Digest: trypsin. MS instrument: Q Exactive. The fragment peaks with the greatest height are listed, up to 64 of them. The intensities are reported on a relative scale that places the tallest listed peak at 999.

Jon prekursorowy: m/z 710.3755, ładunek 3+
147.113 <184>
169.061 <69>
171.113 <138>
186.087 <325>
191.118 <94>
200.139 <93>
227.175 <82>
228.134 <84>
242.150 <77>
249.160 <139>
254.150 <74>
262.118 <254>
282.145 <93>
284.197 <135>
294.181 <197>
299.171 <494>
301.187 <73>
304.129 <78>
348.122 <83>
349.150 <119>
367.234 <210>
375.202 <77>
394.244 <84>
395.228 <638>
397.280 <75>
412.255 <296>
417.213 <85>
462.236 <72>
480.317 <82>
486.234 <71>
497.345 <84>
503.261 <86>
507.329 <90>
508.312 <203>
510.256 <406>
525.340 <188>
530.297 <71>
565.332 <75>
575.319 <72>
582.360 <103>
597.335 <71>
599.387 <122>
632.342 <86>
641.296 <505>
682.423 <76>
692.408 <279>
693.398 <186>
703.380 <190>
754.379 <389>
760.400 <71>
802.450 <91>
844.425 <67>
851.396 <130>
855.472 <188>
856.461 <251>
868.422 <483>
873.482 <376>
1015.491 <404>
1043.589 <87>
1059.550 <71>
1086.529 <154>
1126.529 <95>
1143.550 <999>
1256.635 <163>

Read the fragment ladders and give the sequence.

The precursor is at m/z 710.3755, its charge is 3+, and its neutral mass is 2128.105 Da.

y ladder as read from the C-terminus, with water plus a proton (19.018) as the base:
y1 147.113: +128.095 = K
y2 294.181: +147.068 = F
y3 395.228: +101.047 = T
y4 510.256: +115.028 = D
y5 641.296: +131.040 = M
y6 754.379: +113.083 = L/I
y7 868.422: +114.043 = N
y8 1015.491: +147.069 = F
y9 1086.529: +71.038 = A
y10 1143.550: +57.021 = G
y11 1256.635: +113.085 = L/I
MH+ - last y ion: 872.48 = an unassigned stretch

Stepping through the b ions from the N-terminus, beginning from a proton (1.007):
b2 186.087: +185.080 = a gap, perhaps A + N, or G + Q
b3 299.171: +113.084 = L/I
b4 412.255: +113.084 = L/I
b5 525.340: +113.085 = L/I
b6 582.360: +57.020 = G
b8 873.482: +291.122 = a gap, perhaps Q + Y
b10 1043.589: +170.107 = a gap, perhaps A + V, or G + L/I

Reading, N- to C-terminus: {185.080}LLLG{291.122}LGAFNLMDTFK (unresolved stretches are given as masses). Read L as L or I.

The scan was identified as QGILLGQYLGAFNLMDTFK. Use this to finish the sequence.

The gap of 185.080 is QG, calculated 185.080.
The gap of 291.122 is QY, calculated 291.122.
The whole peptide comes to 2128.103 Da, against 2128.105 measured.

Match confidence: 99%
Ions assigned: y1 (147.113) | y2 (294.181) | y3 (395.228) | y4 (510.256) | y5 (641.296) | y6 (754.379) | y7 (868.422) | y8 (1015.491) | y9 (1086.529) | y10 (1143.550) | y11 (1256.635) | b2 (186.087) | b3 (299.171) | b4 (412.255) | b5 (525.340) | b6 (582.360) | b8 (873.482) | b10 (1043.589) | y7-NH3 (851.396) | y10-NH3 (1126.529) | b2-NH3 (169.061) | b3-NH3 (282.145) | b4-H2O (394.244) | b5-H2O (507.329) | b5-NH3 (508.312) | b6-NH3 (565.332) | b7-H2O (692.408) | b7-NH3 (693.398) | b8-H2O (855.472) | b8-NH3 (856.461) | a5 (497.345) | int(GI) (171.113) | int(NL-CO) (200.139) | int(IL) (227.175) | int(NL) (228.134) | int(LGA) (242.150) | int(FN) (262.118) | int(GIL) (284.197) | int(MDT) (348.122) | int(GQY) (349.150) | int(FNL) (375.202) | int(GILL) (397.280) | int(LGQY) (462.236)